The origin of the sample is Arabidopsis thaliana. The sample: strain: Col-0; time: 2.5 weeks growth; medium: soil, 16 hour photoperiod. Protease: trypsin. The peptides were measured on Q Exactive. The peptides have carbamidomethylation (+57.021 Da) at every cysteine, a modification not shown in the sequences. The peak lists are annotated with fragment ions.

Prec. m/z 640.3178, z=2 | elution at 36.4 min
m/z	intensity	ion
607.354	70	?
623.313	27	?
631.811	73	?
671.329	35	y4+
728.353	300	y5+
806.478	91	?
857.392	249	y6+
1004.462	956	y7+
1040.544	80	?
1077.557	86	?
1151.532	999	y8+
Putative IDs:
1. KFFEGWYFR, 99%
Molecular formula: C66H82N14O13
Monoisotopic mass: 1278.6186 Da
Explained intensity: 86%
Measured neutral mass: 1278.621 Da
Stretches of unproven order: W6-R9